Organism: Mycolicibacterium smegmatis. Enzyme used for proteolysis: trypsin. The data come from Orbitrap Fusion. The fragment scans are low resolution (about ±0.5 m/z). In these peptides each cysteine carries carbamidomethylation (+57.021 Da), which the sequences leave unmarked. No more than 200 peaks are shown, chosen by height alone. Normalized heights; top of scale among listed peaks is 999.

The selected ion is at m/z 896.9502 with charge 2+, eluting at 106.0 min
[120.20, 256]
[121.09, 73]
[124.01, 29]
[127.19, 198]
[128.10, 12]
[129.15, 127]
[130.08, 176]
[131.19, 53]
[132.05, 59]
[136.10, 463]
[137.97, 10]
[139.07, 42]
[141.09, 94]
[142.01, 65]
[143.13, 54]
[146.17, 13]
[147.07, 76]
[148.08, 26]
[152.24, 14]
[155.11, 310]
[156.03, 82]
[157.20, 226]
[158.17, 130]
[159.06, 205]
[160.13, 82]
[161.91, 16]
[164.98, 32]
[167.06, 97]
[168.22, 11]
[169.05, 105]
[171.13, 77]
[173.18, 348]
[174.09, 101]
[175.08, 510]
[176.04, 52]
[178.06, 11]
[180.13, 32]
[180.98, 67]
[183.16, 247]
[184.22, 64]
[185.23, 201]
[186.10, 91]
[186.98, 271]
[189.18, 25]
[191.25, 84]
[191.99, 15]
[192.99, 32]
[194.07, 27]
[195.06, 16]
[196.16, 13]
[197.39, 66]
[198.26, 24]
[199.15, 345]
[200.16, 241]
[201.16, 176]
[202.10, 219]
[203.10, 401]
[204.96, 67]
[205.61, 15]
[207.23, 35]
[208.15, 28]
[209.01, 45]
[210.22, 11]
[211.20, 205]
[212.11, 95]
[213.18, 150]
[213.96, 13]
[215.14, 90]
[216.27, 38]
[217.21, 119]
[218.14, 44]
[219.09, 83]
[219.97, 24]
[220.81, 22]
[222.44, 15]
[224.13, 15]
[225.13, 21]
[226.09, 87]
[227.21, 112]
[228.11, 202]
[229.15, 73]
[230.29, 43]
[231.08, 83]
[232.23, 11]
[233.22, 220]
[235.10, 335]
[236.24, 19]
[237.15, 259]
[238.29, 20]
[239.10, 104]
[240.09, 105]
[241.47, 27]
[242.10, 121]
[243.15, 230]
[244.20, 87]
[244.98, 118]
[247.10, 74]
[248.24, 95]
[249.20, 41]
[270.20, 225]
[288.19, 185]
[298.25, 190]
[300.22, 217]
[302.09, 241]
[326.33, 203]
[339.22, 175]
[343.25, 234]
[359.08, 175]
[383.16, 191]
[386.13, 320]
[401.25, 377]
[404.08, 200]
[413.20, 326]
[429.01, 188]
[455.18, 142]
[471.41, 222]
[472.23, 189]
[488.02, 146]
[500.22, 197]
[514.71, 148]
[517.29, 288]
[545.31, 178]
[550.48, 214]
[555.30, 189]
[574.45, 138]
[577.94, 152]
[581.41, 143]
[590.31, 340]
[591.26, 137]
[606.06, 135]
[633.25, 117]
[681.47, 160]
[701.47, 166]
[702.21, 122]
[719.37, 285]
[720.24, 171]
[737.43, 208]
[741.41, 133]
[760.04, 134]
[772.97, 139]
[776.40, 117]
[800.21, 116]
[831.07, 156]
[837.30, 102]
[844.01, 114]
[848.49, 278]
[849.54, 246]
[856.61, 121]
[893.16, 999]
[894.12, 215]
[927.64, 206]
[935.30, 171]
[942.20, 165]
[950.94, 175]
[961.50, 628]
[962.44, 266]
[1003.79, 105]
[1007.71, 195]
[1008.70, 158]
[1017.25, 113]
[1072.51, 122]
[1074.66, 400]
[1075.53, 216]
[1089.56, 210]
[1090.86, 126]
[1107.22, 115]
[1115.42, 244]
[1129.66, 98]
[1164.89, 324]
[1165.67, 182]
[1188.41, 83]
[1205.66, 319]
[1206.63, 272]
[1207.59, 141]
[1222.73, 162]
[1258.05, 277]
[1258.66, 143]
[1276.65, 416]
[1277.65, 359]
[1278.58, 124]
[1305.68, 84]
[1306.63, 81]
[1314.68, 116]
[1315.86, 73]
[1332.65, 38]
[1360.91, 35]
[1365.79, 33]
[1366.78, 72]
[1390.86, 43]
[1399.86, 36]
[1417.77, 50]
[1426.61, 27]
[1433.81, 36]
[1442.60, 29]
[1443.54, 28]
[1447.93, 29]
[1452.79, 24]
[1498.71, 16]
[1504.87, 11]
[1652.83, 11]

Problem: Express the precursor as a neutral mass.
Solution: Evaluating 2 × (m/z − 1.00728) gives 1791.886 Da.

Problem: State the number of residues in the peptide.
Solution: It contains 17 residues.

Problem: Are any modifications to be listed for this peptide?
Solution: Negative.

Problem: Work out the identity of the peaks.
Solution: {"175.08": "a2 or y1", "203.10": "b2", "270.20": "y2-H2O", "288.19": "y2", "386.13": "b4-H2O", "404.08": "b4", "500.22": "b5-NH3", "517.29": "b5", "590.31": "y6", "591.26": "y6 M+1", "719.37": "b7 or y7", "848.49": "y8", "961.50": "y9", "962.44": "y9 M+1", "1074.66": "y10", "1075.53": "y10 M+1", "1205.66": "y11", "1206.63": "y11 M+1", "1258.66": "y12-H2O", "1276.65": "y12", "1277.65": "y12 M+1", "1314.68": "b13-NH3", "1315.86": "b13-NH3 M+1"}

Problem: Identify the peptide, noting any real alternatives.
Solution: AMSNIAMLLEEAGSSLR (0.99)

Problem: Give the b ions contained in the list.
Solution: b2, b4 and b5.

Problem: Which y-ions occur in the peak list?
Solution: y2, y6, y8, y9, y10, y11 and y12.

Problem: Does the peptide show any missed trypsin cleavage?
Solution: No missed sites.